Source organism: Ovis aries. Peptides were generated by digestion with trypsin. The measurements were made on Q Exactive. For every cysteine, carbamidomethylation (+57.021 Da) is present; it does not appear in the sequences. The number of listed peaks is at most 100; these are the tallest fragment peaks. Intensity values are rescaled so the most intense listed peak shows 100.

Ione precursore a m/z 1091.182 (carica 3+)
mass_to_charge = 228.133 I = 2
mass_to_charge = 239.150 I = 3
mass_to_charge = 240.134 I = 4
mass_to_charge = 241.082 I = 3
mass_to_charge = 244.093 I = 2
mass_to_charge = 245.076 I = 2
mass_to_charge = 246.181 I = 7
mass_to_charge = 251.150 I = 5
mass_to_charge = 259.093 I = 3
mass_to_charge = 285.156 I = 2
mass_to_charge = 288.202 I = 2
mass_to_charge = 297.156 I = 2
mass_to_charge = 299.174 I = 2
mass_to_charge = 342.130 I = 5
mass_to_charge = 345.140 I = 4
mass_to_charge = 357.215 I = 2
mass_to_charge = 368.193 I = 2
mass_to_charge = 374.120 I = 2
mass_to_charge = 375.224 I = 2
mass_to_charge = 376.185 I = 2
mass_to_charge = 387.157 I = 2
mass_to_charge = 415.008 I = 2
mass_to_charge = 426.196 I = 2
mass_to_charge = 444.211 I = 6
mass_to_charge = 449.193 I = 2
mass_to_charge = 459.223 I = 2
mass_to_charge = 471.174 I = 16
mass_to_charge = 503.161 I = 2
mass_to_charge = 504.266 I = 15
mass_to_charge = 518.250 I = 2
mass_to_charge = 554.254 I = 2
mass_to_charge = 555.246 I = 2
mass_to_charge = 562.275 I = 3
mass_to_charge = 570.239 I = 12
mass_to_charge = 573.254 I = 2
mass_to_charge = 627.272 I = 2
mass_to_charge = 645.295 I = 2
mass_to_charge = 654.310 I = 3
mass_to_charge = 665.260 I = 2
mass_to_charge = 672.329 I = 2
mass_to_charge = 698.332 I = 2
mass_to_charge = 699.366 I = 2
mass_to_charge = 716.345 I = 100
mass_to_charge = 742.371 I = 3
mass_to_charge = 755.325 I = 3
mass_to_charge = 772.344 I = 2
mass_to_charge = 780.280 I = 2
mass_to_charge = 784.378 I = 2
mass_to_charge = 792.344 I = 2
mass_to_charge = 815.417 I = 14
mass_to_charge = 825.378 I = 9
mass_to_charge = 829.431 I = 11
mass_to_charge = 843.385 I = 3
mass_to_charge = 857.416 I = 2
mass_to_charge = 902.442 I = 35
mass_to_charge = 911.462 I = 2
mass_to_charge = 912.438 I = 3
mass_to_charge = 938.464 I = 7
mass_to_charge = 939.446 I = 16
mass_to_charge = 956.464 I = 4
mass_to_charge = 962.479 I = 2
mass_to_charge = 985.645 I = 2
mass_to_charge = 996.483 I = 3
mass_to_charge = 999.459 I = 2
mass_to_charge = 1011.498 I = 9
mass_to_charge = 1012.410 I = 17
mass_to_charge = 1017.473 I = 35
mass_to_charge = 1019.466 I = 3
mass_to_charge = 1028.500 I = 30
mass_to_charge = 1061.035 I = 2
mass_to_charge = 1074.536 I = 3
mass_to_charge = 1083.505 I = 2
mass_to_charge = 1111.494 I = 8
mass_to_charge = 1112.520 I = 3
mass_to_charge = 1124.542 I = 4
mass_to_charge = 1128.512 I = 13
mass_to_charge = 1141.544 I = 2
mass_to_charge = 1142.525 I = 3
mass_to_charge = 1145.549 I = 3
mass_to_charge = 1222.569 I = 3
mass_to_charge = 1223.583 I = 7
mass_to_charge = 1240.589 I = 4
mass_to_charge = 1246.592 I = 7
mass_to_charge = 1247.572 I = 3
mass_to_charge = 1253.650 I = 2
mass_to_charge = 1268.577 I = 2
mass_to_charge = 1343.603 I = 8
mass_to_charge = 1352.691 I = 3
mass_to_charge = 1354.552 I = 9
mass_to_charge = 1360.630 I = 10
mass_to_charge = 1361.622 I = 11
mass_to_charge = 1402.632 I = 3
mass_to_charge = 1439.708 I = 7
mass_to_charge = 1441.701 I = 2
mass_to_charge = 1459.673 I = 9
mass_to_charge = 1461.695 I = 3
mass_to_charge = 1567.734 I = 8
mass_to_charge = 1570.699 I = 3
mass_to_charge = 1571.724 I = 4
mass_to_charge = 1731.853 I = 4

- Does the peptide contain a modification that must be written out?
  Yes, specifically deamidation on N21.

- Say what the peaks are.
  QV internal = 228.133 | b2-H2O = 239.150 | b2-NH3 = 240.134 | EE-H2O internal = 241.082 | DQ internal = 244.093 | DE internal = 245.076 | y2 = 246.181 | EE internal = 259.093 | GQV internal = 285.156 | LGQ internal = 299.174 | PDE internal = 342.130 | TDQ internal = 345.140 | y3-H2O = 357.215 | b3-NH3 = 368.193 | DEE internal = 374.120 | y3 = 375.224 | QVTD internal = 444.211 | PDEE internal = 471.174 | y4 = 504.266 | b10-H2O 2+ = 562.275 | PDEEV internal = 570.239 | y6-H2O = 698.332 | y6 = 716.345 | b6-NH3 = 755.325 | b6 = 772.344 | b14-NH3 2+ = 784.378 | y7 = 815.417 | b7-H2O = 825.378 | b7 = 843.385 | y8 = 902.442 | b8-H2O = 938.464 | b8-NH3 = 939.446 | b8 = 956.464 | y9-H2O = 999.459 | y9 = 1017.473 | b10-NH3 = 1124.542 | y10-NH3 = 1128.512 | b10 = 1141.544 | y10 = 1145.549 | b11-NH3 = 1223.583 | y11 = 1246.592 | y12-NH3 = 1343.603 | y12 = 1360.630 | y12 iso1 = 1361.622 | y13-H2O = 1441.701 | y13 = 1459.673 | b14-NH3 = 1567.734 | y14-H2O = 1570.699 | y14-NH3 = 1571.724

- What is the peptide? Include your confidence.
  {"QKQEEEALGQVTDQVEVNTQN(deam)SVPDEEVK": "98%"}

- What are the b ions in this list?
  b6, b7, b8 and b10.